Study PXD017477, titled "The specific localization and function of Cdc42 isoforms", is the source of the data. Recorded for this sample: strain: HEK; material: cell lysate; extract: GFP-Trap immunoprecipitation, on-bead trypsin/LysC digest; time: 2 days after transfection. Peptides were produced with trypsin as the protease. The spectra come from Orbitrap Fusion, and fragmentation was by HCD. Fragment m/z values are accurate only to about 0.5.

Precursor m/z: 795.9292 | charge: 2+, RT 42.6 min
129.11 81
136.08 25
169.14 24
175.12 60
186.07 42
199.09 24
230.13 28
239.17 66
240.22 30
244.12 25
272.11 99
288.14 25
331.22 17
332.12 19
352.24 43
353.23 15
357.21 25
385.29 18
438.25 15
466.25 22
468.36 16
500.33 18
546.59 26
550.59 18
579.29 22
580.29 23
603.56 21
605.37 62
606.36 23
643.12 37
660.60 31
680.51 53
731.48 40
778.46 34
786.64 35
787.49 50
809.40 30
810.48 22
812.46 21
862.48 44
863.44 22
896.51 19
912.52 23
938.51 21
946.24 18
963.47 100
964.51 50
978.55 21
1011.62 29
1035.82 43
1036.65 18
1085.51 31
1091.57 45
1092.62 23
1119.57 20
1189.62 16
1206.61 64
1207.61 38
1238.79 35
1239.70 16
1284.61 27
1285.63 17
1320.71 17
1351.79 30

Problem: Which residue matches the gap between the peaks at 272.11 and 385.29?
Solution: The match is leucine or isoleucine (L/I): gap 113.18, residue mass 113.08.

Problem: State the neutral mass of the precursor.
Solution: 1589.844 Da, from (m/z − 1.00728) × 2.

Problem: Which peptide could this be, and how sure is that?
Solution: TGLIDKTQEPFSVR
Confidence: 99%

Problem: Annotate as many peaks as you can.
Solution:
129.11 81 ?
136.08 25 ?
169.14 24 ?
175.12 60 y1
186.07 42 ?
199.09 24 ?
230.13 28 ?
239.17 66 ?
240.22 30 ?
244.12 25 a3
272.11 99 b3
288.14 25 ?
331.22 17 ?
332.12 19 ?
352.24 43 ?
353.23 15 ?
357.21 25 a4
385.29 18 b4
438.25 15 ?
466.25 22 ?
468.36 16 ?
500.33 18 b5
546.59 26 y9^2
550.59 18 ?
579.29 22 ?
580.29 23 ?
603.56 21 ?
605.37 62 y5
606.36 23 y5 isotope
643.12 37 ?
660.60 31 y11^2
680.51 53 ?
731.48 40 ?
778.46 34 ?
786.64 35 parent-18^2
787.49 50 ?
809.40 30 ?
810.48 22 ?
812.46 21 ?
862.48 44 y7
863.44 22 y7 isotope
896.51 19 ?
912.52 23 ?
938.51 21 ?
946.24 18 ?
963.47 100 y8
964.51 50 y8 isotope
978.55 21 ?
1011.62 29 ?
1035.82 43 ?
1036.65 18 ?
1085.51 31 ?
1091.57 45 y9
1092.62 23 y9 isotope
1119.57 20 ?
1189.62 16 y10-17
1206.61 64 y10
1207.61 38 y10 isotope
1238.79 35 ?
1239.70 16 ?
1284.61 27 ?
1285.63 17 ?
1320.71 17 ?
1351.79 30 ?

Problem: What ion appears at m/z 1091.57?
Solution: At m/z 1091.57: y9, corresponding to the last 9 residues (KTQEPFSVR), charge 1+.